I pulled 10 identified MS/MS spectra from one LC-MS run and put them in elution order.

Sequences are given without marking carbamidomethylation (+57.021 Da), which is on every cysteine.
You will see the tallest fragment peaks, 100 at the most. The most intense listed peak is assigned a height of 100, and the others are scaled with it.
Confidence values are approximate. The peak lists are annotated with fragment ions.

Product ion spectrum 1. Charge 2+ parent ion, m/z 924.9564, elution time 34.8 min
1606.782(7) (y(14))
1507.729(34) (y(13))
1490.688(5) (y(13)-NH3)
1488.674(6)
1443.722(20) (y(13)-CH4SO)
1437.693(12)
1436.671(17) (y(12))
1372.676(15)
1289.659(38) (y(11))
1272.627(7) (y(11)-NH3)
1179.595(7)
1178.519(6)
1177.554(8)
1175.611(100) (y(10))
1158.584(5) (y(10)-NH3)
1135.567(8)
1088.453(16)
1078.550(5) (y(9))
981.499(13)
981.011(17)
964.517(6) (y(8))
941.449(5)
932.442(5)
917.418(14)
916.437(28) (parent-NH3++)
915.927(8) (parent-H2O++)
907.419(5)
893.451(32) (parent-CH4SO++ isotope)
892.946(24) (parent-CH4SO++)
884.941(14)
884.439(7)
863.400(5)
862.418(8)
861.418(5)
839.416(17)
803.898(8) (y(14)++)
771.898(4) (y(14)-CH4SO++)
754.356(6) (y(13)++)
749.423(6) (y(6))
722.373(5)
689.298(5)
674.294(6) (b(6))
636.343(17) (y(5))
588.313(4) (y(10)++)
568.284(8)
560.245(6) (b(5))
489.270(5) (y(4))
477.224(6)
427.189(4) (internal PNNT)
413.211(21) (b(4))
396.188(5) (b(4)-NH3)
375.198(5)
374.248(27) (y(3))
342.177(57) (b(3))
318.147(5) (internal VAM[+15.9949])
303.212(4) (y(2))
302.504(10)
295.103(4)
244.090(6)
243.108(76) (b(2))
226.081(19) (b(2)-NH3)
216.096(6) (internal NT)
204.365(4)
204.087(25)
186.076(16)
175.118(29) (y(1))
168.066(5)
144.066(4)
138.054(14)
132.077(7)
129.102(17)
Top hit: NQVAM[+15.9949]NPNNTIFDAKR - secure
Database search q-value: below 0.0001
Neutral mass: 1847.898 Da

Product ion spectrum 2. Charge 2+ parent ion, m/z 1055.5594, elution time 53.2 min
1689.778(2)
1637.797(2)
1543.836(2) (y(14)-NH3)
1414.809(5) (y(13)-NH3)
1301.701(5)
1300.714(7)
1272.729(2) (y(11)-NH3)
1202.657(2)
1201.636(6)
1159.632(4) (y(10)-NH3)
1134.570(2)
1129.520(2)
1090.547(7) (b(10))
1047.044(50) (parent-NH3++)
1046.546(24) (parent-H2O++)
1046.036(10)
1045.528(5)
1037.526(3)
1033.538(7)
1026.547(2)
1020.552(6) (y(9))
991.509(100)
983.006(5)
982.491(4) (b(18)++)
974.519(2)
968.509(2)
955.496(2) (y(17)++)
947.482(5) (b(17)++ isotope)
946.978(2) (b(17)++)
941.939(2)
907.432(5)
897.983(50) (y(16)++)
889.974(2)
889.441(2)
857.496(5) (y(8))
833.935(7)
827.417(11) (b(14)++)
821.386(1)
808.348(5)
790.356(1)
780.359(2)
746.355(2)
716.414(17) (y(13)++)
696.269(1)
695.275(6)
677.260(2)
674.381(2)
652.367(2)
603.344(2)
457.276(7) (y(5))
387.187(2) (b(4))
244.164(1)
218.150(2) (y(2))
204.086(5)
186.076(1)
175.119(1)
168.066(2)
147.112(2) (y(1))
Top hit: VTDAYEAAIRYPFRPAAAK - secure
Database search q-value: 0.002
Neutral mass: 2109.104 Da

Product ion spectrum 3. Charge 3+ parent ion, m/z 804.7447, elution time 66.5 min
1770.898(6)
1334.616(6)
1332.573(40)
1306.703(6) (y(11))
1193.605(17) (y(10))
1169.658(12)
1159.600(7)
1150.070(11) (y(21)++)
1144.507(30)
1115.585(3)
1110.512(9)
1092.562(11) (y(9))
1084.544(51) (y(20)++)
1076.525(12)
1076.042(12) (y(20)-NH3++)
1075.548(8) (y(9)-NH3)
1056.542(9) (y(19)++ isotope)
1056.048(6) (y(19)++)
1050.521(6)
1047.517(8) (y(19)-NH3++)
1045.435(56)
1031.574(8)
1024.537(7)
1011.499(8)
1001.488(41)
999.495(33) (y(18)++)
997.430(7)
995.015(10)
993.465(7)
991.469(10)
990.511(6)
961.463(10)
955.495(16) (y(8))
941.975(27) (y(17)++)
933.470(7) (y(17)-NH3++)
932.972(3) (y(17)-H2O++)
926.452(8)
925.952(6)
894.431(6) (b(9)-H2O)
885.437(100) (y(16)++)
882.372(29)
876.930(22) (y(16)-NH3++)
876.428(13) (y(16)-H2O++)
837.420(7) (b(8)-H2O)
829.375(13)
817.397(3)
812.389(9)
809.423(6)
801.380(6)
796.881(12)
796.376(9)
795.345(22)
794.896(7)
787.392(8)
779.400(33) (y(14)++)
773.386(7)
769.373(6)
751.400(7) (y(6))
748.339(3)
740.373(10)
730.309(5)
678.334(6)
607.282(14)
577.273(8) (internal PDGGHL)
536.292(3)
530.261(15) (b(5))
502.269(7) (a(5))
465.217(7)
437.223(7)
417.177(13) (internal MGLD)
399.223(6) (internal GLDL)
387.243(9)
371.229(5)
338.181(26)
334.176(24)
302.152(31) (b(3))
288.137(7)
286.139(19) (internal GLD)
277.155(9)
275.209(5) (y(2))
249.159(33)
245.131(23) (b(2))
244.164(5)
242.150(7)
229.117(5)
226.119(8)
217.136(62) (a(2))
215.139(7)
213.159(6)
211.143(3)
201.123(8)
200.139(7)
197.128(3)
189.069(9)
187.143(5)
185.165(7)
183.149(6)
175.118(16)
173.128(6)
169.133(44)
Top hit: IMGLDLPDGGHLTHGFFTNNKK - secure
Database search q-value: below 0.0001
Neutral mass: 2411.212 Da

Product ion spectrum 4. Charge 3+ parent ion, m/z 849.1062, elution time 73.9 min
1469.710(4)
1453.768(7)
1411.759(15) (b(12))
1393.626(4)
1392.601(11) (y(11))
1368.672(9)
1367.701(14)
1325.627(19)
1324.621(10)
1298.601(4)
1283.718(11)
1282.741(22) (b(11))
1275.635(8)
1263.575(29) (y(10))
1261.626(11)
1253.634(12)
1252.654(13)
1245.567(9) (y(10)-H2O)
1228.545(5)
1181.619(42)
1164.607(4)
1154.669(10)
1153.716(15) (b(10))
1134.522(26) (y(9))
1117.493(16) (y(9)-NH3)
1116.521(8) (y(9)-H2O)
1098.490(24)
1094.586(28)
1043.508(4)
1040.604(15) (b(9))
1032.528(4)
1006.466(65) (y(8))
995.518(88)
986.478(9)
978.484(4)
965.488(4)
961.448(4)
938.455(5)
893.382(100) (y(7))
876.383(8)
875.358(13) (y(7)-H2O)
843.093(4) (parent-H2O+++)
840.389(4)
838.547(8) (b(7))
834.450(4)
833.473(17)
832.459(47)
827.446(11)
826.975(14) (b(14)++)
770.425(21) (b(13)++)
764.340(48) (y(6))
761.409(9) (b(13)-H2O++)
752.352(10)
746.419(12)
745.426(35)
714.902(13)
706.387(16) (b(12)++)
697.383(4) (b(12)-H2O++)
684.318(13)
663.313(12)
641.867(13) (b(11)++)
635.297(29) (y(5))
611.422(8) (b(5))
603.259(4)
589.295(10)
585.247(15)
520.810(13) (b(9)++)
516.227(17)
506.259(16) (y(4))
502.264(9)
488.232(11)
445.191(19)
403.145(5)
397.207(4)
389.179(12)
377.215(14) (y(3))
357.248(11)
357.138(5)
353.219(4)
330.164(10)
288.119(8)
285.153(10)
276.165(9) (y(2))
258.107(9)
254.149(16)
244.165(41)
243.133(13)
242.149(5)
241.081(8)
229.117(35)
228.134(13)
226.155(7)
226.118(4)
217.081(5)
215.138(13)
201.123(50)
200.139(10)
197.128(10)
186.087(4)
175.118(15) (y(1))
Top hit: KKLQLNISDLEEQLEEEETTR - secure
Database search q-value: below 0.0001
Neutral mass: 2544.297 Da
Probable second peptide in the scan: DITDASVYSPYQLPK/2 at m/z 848.93, with b(2) 229.12, y(2) 244.17, b(3) 330.16, y(3) 357.25, b(4) 445.19, b(5) 516.23, b(6) 603.26, y(6) 745.43, y(7) 832.46, y(8) 995.52, y(9) 1094.59, y(10) 1181.62, y(11) 1252.65

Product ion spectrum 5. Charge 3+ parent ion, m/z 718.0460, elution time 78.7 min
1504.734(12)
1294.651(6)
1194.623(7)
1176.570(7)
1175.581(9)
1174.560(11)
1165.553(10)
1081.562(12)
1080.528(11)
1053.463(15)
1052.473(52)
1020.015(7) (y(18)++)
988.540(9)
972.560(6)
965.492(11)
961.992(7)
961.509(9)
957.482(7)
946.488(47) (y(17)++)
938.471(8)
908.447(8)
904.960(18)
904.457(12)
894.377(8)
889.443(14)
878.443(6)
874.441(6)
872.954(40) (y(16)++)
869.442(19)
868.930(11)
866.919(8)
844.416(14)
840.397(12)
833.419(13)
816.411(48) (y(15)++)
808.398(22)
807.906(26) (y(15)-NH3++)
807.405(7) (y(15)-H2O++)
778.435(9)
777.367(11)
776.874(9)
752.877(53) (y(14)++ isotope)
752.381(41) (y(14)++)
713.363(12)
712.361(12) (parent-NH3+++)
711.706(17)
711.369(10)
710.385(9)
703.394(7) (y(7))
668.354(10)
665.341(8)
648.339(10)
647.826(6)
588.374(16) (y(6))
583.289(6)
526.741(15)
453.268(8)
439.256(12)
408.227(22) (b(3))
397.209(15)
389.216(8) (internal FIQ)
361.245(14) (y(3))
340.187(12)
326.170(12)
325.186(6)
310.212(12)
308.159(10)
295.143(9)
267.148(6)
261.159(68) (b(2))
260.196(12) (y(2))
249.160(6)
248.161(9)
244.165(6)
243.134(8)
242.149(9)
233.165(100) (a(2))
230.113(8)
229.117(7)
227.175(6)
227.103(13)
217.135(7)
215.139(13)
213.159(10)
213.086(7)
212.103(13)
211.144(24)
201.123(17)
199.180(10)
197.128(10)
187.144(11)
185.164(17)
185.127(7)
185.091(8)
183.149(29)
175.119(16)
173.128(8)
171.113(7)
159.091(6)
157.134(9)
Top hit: LFFIQACQGDRLDGGITLK - secure
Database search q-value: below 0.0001
Neutral mass: 2151.116 Da

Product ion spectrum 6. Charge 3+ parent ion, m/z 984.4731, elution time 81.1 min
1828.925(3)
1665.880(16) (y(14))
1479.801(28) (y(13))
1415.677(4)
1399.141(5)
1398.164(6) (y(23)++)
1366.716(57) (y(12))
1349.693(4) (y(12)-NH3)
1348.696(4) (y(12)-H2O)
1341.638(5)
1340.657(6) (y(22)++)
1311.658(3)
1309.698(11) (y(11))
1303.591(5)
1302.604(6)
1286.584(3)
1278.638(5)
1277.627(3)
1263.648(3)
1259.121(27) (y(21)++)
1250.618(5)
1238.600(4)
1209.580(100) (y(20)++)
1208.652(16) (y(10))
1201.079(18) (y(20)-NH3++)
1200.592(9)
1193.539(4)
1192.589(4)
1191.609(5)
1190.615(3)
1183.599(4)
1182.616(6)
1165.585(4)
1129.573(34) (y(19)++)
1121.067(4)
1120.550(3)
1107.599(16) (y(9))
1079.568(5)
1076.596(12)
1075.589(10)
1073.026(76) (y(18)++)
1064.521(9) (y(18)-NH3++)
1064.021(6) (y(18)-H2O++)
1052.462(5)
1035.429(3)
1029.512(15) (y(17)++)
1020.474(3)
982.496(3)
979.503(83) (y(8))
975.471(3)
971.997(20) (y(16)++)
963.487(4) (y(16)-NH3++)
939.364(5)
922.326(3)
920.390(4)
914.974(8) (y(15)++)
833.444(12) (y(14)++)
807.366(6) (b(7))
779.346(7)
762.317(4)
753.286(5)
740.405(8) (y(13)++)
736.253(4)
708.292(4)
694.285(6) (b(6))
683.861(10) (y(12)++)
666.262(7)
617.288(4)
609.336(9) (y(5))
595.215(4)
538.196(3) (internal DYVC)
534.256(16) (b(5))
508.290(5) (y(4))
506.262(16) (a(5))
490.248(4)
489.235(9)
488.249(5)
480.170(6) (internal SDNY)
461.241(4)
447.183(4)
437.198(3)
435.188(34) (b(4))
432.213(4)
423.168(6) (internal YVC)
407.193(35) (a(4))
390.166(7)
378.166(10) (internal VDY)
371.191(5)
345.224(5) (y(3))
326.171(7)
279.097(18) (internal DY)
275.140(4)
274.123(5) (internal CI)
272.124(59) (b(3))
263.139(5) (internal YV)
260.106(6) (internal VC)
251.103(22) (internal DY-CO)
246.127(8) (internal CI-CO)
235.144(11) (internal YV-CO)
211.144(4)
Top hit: GVDYVCISDNYWLGTTKPCITYGLR - secure
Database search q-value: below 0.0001
Neutral mass: 2950.397 Da

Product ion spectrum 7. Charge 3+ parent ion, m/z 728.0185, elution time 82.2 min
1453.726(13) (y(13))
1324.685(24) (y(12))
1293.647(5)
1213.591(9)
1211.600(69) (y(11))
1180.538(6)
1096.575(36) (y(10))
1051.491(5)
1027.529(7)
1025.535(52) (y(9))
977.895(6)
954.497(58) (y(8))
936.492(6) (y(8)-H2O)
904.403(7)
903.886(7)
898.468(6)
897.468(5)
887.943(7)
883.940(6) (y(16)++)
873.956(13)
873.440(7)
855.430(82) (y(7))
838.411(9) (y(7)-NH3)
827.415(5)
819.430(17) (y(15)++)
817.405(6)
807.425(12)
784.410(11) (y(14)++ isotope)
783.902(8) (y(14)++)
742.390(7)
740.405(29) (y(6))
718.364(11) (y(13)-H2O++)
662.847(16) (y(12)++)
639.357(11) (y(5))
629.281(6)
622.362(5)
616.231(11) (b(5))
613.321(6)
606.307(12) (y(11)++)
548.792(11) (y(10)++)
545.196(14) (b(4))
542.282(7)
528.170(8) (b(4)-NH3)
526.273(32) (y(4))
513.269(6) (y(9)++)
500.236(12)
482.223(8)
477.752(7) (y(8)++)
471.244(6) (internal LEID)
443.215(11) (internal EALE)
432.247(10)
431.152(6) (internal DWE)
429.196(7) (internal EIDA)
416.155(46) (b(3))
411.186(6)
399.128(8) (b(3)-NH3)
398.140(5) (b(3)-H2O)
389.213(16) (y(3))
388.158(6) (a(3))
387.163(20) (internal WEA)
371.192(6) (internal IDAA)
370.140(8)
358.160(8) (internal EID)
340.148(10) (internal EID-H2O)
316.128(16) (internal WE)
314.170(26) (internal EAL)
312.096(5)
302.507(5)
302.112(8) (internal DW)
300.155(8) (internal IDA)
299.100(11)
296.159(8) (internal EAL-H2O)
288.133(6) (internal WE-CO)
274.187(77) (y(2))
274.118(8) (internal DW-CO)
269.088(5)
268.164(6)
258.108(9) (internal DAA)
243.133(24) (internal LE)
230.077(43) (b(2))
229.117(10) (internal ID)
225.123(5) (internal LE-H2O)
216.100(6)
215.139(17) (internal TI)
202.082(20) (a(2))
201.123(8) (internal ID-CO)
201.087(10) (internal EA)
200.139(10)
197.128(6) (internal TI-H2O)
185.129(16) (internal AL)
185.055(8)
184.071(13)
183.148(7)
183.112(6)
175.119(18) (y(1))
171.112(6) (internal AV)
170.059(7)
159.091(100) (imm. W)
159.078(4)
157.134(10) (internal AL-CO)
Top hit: NDWEALEIDAAVDTIHDVR - secure
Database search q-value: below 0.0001
Neutral mass: 2181.034 Da

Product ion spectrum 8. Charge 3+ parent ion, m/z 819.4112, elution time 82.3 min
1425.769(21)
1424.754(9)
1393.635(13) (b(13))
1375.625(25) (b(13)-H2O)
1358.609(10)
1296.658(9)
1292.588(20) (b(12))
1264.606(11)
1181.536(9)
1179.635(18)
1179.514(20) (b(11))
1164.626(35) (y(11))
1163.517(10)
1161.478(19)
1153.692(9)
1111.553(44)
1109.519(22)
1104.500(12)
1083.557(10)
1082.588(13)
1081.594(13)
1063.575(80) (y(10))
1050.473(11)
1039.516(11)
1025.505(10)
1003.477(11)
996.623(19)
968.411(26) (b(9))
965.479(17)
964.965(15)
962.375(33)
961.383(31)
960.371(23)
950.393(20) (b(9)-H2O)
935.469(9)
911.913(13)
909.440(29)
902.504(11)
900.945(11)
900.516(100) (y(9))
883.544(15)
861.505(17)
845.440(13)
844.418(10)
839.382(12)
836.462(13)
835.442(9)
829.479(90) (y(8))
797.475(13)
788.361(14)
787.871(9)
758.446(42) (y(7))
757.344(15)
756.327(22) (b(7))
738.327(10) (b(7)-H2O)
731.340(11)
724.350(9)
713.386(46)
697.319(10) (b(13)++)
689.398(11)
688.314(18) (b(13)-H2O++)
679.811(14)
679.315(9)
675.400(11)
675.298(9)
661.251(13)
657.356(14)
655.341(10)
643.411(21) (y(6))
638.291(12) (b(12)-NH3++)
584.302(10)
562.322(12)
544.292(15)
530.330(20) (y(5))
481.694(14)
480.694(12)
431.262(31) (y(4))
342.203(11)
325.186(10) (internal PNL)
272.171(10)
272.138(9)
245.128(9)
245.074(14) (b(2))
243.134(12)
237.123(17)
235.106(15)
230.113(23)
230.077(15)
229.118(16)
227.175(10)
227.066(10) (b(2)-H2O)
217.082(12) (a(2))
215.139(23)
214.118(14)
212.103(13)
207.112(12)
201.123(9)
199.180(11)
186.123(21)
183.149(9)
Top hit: EDFGGLHPDPNLTYAADLVNAVK - secure
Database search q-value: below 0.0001
Neutral mass: 2455.212 Da

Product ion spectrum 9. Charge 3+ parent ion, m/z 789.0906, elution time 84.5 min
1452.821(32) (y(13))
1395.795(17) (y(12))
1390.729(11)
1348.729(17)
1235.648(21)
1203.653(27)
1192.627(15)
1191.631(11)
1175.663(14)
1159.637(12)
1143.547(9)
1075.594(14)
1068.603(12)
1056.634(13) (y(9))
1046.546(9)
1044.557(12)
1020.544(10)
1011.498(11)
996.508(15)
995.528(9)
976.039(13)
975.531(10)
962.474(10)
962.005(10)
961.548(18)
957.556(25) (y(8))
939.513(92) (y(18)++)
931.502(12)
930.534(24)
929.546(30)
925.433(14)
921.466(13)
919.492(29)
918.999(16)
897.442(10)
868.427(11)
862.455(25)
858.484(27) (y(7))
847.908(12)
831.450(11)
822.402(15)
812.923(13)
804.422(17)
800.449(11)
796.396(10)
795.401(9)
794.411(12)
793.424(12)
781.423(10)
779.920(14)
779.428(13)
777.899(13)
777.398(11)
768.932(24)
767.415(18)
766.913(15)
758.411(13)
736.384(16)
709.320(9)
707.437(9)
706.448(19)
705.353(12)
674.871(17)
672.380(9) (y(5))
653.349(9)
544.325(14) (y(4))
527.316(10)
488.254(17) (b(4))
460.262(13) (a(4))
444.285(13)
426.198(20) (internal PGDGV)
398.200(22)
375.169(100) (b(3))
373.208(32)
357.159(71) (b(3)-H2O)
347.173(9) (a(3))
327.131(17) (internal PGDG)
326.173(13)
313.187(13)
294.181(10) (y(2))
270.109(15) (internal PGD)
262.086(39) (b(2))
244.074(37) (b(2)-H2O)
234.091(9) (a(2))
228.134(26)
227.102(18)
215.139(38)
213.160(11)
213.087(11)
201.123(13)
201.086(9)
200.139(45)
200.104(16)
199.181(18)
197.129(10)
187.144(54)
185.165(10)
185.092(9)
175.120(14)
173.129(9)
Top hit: CTLIPGDGVGPELVVSVQHIFK - secure
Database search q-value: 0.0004
Neutral mass: 2364.250 Da

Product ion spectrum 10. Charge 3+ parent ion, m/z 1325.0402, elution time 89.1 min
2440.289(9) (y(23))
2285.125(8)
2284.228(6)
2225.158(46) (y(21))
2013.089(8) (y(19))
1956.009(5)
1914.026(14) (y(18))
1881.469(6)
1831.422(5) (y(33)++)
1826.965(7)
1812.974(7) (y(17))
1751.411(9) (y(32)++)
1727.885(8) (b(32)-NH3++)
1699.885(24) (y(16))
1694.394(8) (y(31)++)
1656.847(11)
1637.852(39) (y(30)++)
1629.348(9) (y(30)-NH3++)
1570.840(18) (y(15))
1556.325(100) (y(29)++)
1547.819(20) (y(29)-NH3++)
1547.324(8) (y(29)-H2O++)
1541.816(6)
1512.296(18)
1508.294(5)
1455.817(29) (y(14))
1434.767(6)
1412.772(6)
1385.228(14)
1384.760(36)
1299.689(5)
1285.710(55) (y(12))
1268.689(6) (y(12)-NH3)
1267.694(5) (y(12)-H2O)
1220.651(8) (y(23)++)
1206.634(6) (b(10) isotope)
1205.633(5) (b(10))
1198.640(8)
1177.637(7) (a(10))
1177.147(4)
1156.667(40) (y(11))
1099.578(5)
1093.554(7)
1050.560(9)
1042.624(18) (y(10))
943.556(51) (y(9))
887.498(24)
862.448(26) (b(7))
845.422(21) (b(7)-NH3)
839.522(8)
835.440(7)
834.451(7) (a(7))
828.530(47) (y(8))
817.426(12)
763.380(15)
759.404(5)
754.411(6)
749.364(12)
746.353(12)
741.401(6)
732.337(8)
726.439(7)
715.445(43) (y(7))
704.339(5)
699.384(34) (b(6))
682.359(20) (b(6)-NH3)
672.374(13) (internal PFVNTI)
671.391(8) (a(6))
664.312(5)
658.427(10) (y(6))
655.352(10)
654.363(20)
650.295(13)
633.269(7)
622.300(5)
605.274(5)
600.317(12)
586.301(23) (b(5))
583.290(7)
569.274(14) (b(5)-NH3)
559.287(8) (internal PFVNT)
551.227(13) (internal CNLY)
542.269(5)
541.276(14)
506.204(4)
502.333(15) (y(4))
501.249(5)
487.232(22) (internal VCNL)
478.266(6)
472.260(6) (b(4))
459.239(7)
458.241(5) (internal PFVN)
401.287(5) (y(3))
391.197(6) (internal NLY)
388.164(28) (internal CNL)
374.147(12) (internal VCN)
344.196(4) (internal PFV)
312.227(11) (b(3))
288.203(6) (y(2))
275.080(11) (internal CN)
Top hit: IVVCNLYPFVNTISKPDVTIEDAVENVDIGGVTLLR - secure
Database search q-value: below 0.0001
Neutral mass: 3972.099 Da

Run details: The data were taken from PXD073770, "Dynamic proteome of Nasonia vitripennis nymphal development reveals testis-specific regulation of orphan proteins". Sampled organism(s): Nasonia vitripennis. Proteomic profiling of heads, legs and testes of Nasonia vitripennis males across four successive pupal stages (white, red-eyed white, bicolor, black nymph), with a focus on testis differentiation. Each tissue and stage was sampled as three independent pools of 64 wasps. Protein cleavage by trypsin. Run on Q Exactive HF.